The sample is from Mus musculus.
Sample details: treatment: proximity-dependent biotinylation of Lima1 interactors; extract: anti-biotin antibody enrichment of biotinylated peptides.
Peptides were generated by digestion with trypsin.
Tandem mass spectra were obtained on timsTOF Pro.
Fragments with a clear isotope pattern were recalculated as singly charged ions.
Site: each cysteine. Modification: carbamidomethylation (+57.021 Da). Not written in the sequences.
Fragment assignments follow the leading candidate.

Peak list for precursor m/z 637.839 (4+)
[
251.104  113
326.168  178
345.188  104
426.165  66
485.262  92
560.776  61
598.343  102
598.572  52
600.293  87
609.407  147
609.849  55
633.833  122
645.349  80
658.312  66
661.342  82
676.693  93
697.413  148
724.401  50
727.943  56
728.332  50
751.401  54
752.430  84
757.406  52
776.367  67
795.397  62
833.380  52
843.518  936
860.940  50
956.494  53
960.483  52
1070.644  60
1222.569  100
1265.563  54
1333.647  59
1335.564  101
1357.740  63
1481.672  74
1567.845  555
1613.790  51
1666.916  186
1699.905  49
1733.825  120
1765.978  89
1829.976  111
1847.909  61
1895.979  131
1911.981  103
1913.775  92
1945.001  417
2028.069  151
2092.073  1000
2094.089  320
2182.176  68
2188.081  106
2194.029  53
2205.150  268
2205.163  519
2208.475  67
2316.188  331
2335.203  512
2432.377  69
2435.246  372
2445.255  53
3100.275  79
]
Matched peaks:
609.41  y5
843.52  y7 +PH
1070.64  y9 +NI
1567.85  y13
1666.92  y14 +V
1829.98  y15 +Y
1945.00  y16 +D
2092.07  y17 +F
2205.16  y18 +I
2435.25  y20 +TE
1765.98  y15-CH4SO
2028.07  y17-CH4SO
2316.19  y19-H2O
326.17  b3-H2O
426.17  internal FDY
485.26  internal IPHH
598.34  internal PHHII
697.41  internal PHHIIV
Suggested sequence: LTEIFDYVHNVM[Oxidation]NIPHHIIVK
Estimated confidence: 99%
Mods: oxidation on M12; Calculated monoisotopic mass: 2547.3308 Da; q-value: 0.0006; Protein: Transcription termination factor 3, mitochondrial (Mterf3, Q8R3J4); Position in protein: 325-345; Species: Mus musculus; Order taken from the database: T2-E3, H9-M12, N13-I14, P15-H16, H17-K21